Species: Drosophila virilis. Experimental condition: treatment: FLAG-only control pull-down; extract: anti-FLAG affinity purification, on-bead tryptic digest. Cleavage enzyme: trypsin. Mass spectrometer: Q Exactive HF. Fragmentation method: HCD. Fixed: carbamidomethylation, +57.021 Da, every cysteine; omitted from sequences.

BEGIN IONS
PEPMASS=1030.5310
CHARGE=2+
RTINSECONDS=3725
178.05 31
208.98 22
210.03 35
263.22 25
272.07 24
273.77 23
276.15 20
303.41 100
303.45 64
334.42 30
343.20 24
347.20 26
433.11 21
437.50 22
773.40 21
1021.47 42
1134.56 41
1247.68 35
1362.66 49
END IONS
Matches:
* TLQNQLDLLTDSNASVAEK [90%]
Modified residues: none
Calculated mass: 2059.0433 Da
Precursor mass error: +2.0 ppm
Bonds covered: 6 of 18
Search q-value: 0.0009
Protein: DNA topoisomerase I (Dvir\GJ16891, B4M707)
Order taken from the database: T1-Q3, N4-L6, D7-L8, T10-V16, E18-K19
Ions assigned: 276.15 y_2, 343.20 b_3, 347.20 y_3, 1021.47 y_10, 1134.56 y_11, 1362.66 y_13